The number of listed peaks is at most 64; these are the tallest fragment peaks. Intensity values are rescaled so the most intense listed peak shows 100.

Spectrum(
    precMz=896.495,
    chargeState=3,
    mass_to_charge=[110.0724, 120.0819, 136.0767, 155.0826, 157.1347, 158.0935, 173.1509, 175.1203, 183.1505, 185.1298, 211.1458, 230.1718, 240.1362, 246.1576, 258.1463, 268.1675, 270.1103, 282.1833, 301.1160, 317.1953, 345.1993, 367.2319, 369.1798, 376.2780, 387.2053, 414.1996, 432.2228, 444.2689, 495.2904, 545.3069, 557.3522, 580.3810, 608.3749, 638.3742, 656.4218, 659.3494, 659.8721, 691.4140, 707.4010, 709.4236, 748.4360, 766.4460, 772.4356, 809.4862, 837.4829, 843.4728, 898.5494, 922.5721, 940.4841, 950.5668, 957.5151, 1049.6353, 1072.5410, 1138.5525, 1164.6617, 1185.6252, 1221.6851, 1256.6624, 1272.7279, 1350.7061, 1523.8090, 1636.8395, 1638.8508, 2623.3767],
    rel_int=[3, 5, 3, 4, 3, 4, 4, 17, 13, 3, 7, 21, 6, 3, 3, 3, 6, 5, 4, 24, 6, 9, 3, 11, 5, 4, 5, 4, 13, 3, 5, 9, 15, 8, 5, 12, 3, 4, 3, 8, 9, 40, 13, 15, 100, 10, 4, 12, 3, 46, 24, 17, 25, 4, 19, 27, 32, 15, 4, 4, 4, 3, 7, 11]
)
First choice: [TMT6plex]-HQITGAIVDGPLALDNAINLDAAR
Confidence: 0.99
Lower-ranked matches: none in contention
Elemental formula: C114[13C]4H196N33[15N]O37
Theoretical neutral mass: 2686.4605 Da
Explained intensity: 86%
Bond coverage: 23 of 23
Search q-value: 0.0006
Source protein: Phosphate acetyltransferase (pta1, Q0K0Q8)
Residues: 206-229
Organism: Cupriavidus necator
Measured neutral mass: 2686.463 Da
Order not fixed by the main ion series: none
Assigned peaks: 110.0724 H immonium | 155.0826 int. GP | 157.1347 int. AI-CO | 158.0935 y1-NH3 | 175.1203 y1 | 183.1505 int. PL-CO | 185.1298 int. AI | 211.1458 int. PL | 230.1718 cleaved tag | 246.1576 y2 | 268.1675 int. GPL | 270.1103 int. DGP | 282.1833 int. PLA | 301.1160 int. DNA | 317.1953 y3 | 367.2319 b1 | 369.1798 int. VDGP | 414.1996 int. ALDN | 432.2228 y4 | 495.2904 b2 | 545.3069 y5 | 580.3810 a3 | 608.3749 b3 | 659.3494 y6 | 659.8721 b11²⁺ | 691.4140 b4-H2O | 709.4236 b4 | 748.4360 b5-H2O | 766.4460 b5 | 772.4356 y7 | 809.4862 a6 | 837.4829 b6 | 843.4728 y8 | 922.5721 a7 | 940.4841 y9-NH3 | 950.5668 b7 | 957.5151 y9 | 1049.6353 b8 | 1072.5410 y10 | 1164.6617 b9 | 1185.6252 y11 | 1221.6851 b10 | 1256.6624 y12 | 1638.8508 y16

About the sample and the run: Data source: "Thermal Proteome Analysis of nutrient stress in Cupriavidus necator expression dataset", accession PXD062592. Species of origin: Cupriavidus necator H16. Recorded for this sample: strain: H16; material: cells. The peptides come from proteins digested with trypsin. The experiment used Q Exactive as its mass spectrometer. These are deconvoluted peaks, so an ion of higher charge, the precursor included, can appear at its 1+ m/z.